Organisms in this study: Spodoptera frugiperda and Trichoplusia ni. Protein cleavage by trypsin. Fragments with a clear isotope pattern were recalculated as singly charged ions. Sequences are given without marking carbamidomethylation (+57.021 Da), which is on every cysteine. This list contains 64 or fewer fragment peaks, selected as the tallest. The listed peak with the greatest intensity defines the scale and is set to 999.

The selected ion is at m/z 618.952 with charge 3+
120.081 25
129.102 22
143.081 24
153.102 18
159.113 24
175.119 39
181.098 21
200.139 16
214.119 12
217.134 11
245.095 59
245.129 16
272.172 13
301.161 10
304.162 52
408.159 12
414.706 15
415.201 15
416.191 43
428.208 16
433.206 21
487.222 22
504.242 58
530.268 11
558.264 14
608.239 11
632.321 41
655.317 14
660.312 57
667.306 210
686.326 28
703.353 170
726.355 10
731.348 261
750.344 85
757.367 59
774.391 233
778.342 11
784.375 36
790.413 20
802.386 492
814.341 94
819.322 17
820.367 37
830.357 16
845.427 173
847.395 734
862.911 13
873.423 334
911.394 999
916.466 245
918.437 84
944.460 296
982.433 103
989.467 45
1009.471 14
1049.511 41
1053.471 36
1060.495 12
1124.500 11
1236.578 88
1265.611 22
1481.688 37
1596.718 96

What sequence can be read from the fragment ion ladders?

The precursor ion at m/z 618.952 carries charge 3+, so its neutral mass is 1853.834 Da.

y series, C-terminal residue first, counted from water plus a proton (19.018):
y1 175.119: +156.101 = R
y2 304.162: +129.043 = E
y3 433.206: +129.044 = E
y4 504.242: +71.036 = A
y5 667.306: +163.064 = Y
y6 814.341: +147.035 = M(+15.99)
y7 911.394: +97.053 = P
y8 982.433: +71.039 = A
y9 1053.471: +71.038 = A
y10 1124.500: +71.029 = A
Remainder from the last y ion to MH+: 730.34 = a stretch of undetermined residues

In the b series, reading runs from the N-terminus and begins at a proton (1.007):
b(n) 301.161: +300.154 = a stretch of undetermined residues
b(n) 416.191: +115.030 = D
b(n) 660.312: +244.121 = a gap (could be F + P, or L/I + M, in either order)
b(n) 731.348: +71.036 = A
b(n) 802.386: +71.038 = A
b(n) 873.423: +71.037 = A
b(n) 944.460: +71.037 = A

These steps get as far as <gap 300.154>D<gap 244.121>AAAAPM[Oxidation]YAEER, leaving the gaps open.

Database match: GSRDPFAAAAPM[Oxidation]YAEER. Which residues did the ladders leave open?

300.154 = GSR (calculated 300.155)
244.121 = PF (calculated 244.121)
Its calculated mass is 1853.837 Da, and the precursor gives 1853.834.

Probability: 0.99
Explained peaks:
911.39  y7
847.40  y15-NH3²⁺
802.39  b8
873.42  b9
944.46  b10
731.35  b7
916.47  a10
774.39  a8
667.31  y5
845.43  a9
703.35  a7
982.43  y8
814.34  y6
750.34  y6-CH4SO
918.44  y8-CH4SO
245.10  PM[Oxidation] internal
504.24  y4
660.31  b6
304.16  y2
989.47  y9-CH4SO
416.19  b4
632.32  a6
175.12  y1
784.38  b8-H2O
1053.47  y9
120.08  imm(F)
143.08  AA internal
433.21  y3
245.13  PF internal
428.21  b9-H2O²⁺
408.16  PM[Oxidation]Y internal
214.12  AAA internal
1124.50  y10
608.24  PM[Oxidation]YAE internal
217.13  PF-CO internal
301.16  b3